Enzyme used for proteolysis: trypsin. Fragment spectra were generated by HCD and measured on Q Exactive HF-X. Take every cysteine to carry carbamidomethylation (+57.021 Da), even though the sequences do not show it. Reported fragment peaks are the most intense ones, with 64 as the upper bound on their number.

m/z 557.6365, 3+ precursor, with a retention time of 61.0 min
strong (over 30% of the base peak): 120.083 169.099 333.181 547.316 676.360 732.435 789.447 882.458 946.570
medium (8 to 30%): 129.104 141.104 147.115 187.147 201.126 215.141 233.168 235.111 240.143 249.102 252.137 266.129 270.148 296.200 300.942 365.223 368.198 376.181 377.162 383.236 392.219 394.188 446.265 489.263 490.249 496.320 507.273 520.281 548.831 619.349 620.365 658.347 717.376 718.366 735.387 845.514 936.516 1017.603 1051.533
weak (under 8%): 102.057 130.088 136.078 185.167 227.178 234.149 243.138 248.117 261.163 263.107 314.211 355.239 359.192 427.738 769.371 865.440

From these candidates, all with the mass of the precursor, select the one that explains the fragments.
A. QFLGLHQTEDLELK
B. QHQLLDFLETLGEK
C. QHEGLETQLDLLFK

Option B, QHQLLDFLETLGEK. b and y ion matches: 1 for A, 13 for B and 2 for C.

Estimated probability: 0.99
Explained peaks: 147.115 -> y(1) | 333.181 -> y(3) | 446.265 -> y(4) | 547.316 -> y(5) | 676.360 -> y(6) | 789.447 -> y(7) | 936.516 -> y(8) | 266.129 -> b(2) | 394.188 -> b(3) | 507.273 -> b(4) | 620.365 -> b(5) | 735.387 -> b(6) | 368.198 -> b(6)²⁺ | 882.458 -> b(7) | 129.104 -> y(1)-H2O | 130.088 -> y(1)-NH3 | 658.347 -> y(6)-H2O | 248.117 -> b(2)-H2O | 249.102 -> b(2)-NH3 | 376.181 -> b(3)-H2O | 377.162 -> b(3)-NH3 | 489.263 -> b(4)-H2O | 490.249 -> b(4)-NH3 | 717.376 -> b(6)-H2O | 718.366 -> b(6)-NH3 | 359.192 -> b(6)-H2O²⁺ | 187.147 -> internal-TL-CO | 215.141 -> internal-TL | 227.178 -> internal-LL | 233.168 -> internal-FL-CO | 235.111 -> internal-DF-CO | 243.138 -> internal-LE | 261.163 -> internal-FL | 263.107 -> internal-DF | 355.239 -> internal-QLL | 102.057 -> Imm-E | 120.083 -> Imm-F